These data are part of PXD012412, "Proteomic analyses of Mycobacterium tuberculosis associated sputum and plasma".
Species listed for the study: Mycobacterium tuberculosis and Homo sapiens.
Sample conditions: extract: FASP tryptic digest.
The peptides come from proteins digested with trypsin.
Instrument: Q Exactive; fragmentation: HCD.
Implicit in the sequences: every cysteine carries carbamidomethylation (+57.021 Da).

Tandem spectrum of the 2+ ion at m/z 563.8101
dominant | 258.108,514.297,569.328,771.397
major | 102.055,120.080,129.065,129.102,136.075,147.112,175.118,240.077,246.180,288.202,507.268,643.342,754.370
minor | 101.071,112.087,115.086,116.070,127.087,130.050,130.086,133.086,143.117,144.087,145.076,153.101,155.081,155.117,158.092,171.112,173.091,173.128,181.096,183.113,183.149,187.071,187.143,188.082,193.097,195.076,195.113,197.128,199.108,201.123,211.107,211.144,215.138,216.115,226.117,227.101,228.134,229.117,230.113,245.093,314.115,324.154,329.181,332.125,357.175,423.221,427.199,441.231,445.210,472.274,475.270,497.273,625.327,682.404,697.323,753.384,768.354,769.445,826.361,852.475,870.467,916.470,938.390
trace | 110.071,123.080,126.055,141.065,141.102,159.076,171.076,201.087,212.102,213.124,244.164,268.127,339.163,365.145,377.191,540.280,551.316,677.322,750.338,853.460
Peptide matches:
1. IPM[+15.9949]SIPPEVK [99%]
PTMs: oxidation on M3
Calculated mass: 1125.6104 Da
Share of listed intensity explained: 32%
Cleavages seen: 8 of 9
Protein: Alpha-1-antitrypsin (SERPINA1, P01009)
Organism: Homo sapiens
Cleavage: one end was not made by the enzyme
Order not fixed by the main ion series: P7-E8
Fragment ions:
147.112 y1 +K
246.180 y2 +V
472.274 y4 +PE
569.328 y5 +P
682.404 y6 +I
769.445 y7 +S
916.470 y8 +M[+15.9949]
507.268 y9++ +P
211.144 b2 +IP
445.210 b4 +M[+15.9949]S
129.102 y1-H2O
130.086 y1-NH3
551.316 y5-H2O
852.475 y8-CH4SO
475.270 y9-CH4SO++
427.199 b4-H2O
540.280 b5-H2O
183.149 a2
314.115 int PM[+15.9949]S-H2O
324.154 int PPE
332.125 int PM[+15.9949]S
423.221 int PPEV
102.055 imm(E)